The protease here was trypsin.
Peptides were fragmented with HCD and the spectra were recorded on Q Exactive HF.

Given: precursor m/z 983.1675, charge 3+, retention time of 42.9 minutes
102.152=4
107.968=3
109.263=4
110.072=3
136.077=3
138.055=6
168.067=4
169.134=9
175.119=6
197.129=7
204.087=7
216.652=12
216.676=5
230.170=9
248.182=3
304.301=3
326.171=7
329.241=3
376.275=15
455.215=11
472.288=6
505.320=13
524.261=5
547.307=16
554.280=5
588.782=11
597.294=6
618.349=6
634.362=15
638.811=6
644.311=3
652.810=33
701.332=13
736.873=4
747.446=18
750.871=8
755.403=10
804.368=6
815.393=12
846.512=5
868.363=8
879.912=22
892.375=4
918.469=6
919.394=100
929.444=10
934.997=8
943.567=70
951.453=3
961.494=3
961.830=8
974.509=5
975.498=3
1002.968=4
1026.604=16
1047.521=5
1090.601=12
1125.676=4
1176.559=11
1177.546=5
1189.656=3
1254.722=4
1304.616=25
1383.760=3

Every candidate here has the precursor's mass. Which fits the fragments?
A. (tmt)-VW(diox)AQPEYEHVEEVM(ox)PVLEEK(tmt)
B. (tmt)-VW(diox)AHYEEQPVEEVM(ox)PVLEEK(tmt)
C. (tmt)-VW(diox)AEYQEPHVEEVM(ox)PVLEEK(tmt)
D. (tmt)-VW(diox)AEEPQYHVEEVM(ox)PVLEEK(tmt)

Pick B, (tmt)-VW(diox)AHYEEQPVEEVM(ox)PVLEEK(tmt).

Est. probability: 90%
Annotation:
immonium H	110.072
immonium Y	136.077
PV-CO internal	169.134
PV internal	197.129
cleaved tag	230.170
PVE internal	326.171
b1	329.241
y1	376.275
PVEE internal	455.215
y6²⁺	472.288
y2	505.320
b6²⁺	524.261
b2	547.307
PVEEV internal	554.280
b7²⁺	588.782
b3	618.349
y3	634.362
b8²⁺	652.810
b9²⁺	701.332
y4	747.446
b10²⁺	750.871
b4	755.403
b11²⁺	815.393
y5	846.512
b12²⁺	879.912
b5	918.469
b13²⁺	929.444
y6	943.567
p-CH4SO³⁺	961.830
b14²⁺	1002.968
y7-CH4SO	1026.604
b6	1047.521
y7	1090.601
y8-CH4SO	1125.676
b7	1176.559
y8	1189.656
y9-CH4SO	1254.722
b8	1304.616
y10-CH4SO	1383.760